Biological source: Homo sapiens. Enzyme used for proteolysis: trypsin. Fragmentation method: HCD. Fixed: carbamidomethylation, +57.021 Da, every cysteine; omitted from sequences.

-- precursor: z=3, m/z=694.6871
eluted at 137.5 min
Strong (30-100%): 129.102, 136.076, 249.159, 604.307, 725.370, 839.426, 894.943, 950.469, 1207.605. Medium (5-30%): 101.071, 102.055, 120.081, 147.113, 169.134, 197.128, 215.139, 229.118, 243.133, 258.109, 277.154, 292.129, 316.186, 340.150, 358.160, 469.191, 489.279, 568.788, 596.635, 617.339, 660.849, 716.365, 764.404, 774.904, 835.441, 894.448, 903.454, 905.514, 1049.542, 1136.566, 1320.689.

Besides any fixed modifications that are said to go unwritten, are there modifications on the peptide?
No, there is none to report.

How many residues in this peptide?
Number of residues: 18.

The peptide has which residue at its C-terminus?
It is lysine (K).

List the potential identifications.
* LYQEVEIASVDAFQGREK | near certain, 99%

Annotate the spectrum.
147.113 -> y1+ | 489.279 -> y4+ | 617.339 -> y5+ | 764.404 -> y6+ | 835.441 -> y7+ | 950.469 -> y8+ | 1049.542 -> y9+ | 1136.566 -> y10+ | 568.788 -> y10++ | 1207.605 -> y11+ | 604.307 -> y11++ | 1320.689 -> y12+ | 660.849 -> y12++ | 725.370 -> y13++ | 774.904 -> y14++ | 839.426 -> y15++ | 903.454 -> y16++ | 277.154 -> b2+ | 129.102 -> y1-H2O+ | 716.365 -> y13-H2O++ | 894.448 -> y16-H2O++ | 894.943 -> b16-H2O++ | 249.159 -> a2+ | 215.139 -> internal-EI-CO | 229.118 -> internal-EV | 243.133 -> internal-EI | 258.109 -> internal-QE | 292.129 -> internal-YQ | 340.150 -> internal-EVE-H2O | 358.160 -> internal-EVE | 101.071 -> imm Q | 102.055 -> imm E | 120.081 -> imm F | 136.076 -> imm Y

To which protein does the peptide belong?
Regulator of nonsense transcripts 1 (UPF1, Q92900), residues 828 to 845.